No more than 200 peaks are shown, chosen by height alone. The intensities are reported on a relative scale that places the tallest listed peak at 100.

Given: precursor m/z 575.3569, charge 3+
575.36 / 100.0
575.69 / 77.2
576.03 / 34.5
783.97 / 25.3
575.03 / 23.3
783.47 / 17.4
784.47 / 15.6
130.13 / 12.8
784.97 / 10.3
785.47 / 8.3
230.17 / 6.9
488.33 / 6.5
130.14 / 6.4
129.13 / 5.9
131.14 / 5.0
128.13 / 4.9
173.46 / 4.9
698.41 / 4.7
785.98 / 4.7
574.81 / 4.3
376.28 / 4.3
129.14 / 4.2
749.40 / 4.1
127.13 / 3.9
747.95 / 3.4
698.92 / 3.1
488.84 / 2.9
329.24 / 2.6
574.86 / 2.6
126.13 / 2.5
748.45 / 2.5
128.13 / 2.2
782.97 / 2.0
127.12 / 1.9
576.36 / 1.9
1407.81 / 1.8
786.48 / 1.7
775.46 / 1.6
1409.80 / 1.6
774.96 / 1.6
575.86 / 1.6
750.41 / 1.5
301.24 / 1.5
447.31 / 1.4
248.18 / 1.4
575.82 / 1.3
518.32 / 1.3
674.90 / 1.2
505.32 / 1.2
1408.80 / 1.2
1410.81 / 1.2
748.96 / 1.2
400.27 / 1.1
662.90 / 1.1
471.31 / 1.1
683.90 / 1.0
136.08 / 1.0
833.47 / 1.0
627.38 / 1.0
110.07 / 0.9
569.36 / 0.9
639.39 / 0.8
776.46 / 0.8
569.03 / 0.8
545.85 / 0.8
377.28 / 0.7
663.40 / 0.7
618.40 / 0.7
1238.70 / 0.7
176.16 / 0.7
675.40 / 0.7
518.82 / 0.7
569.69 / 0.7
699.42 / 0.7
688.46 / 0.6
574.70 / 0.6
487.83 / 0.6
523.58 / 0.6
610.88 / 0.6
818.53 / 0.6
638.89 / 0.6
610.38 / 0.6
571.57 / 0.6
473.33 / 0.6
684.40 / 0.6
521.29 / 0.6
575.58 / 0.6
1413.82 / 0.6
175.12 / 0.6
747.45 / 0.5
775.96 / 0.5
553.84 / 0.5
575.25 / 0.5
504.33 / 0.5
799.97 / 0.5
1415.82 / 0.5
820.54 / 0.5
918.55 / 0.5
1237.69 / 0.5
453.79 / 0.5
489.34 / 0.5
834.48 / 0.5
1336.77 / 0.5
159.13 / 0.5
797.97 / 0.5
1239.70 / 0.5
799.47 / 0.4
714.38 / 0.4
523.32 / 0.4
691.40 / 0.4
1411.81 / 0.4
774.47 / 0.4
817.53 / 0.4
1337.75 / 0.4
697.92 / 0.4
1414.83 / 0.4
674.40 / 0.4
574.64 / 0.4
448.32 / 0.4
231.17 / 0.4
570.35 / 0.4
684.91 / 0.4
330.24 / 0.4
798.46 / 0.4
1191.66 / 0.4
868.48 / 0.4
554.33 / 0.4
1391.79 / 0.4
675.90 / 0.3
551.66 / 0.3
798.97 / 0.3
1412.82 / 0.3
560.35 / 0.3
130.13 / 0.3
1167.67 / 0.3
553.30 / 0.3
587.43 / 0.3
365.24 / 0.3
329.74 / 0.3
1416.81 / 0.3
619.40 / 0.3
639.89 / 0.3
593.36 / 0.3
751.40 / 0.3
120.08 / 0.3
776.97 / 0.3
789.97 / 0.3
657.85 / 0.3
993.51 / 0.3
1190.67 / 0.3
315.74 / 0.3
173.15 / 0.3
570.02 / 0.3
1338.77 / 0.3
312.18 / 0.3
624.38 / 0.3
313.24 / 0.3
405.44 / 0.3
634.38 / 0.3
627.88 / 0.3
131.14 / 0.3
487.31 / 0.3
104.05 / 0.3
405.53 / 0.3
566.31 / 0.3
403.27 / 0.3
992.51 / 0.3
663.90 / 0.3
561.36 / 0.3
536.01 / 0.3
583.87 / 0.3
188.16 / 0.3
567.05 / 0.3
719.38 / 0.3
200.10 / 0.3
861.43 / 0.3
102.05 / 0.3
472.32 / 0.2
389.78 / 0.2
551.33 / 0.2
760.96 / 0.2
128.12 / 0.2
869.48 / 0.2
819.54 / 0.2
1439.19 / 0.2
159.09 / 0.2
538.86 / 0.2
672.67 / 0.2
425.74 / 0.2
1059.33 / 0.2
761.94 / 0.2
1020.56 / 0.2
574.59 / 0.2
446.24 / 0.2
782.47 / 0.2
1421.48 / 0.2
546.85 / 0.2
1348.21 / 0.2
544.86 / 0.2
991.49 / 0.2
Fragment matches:
y1: 376.28
y2: 505.32
y3: 618.40
y4++: 488.33
y5++: 545.85
y6++: 627.38
y7++: 662.90
y8++: 698.41
b1: 329.24
b2: 400.27
b3: 471.31
b4: 634.38
b5: 749.40
b6++: 553.84
b7++: 610.38
b8++: 674.90
y2-H2O: 487.31
a1: 301.24
parent-H2O+++: 569.36
parent+++: 575.36
E immonium: 102.05
Y immonium: 136.08
cleaved tag: 230.17
reporter: 126.13
reporter: 127.12
reporter: 127.13
reporter: 128.12
reporter: 128.13
reporter: 128.13
reporter: 129.13
reporter: 129.14
reporter: 130.13
reporter: 130.13
reporter: 130.14
reporter: 131.14
reporter: 131.14
cleaved tag 13C: 231.17
b1 13C: 330.24
y1 13C: 377.28
b3 13C: 472.32
y4++ 13C: 488.84
y4++ 13C2: 489.34
parent-H2O+++ 13C: 569.69
parent-H2O+++ 13C2: 570.02
parent-H2O+++ 13C3: 570.35
parent+++ 13C: 575.69
parent+++ 13C2: 576.03
parent+++ 13C3: 576.36
b7++ 13C: 610.88
y6++ 13C: 627.88
y7++ 13C: 663.40
y7++ 13C2: 663.90
b8++ 13C: 675.40
b8++ 13C2: 675.90
y8++ 13C: 698.92
y8++ 13C2: 699.42
b5 13C: 750.41
Call: [+229.1629]-VAAYDK[+229.1629]LEK[+229.1629]
Posterior probability: 0.99
PTMs: a TMT 6/10/11-plex tag on the N-terminus, a TMT 6/10/11-plex tag on K6 and a TMT 6/10/11-plex tag on K9 | Molecular formula: C71[13C]12H137N14[15N]3O21 | Source protein: Myosin-9 (MYH9, P35579) | Residues: 1405-1413 | Observed mass: 1723.049 Da | Residues the ladder does not order: none

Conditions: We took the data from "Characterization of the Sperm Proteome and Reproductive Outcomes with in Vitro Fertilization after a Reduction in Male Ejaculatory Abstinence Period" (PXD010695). The origin of the sample is Homo sapiens. Experimental condition: material: sperm from semen; clinical group: normal. The proteins were cleaved with trypsin. Instrument = Orbitrap Fusion; fragmentation = HCD.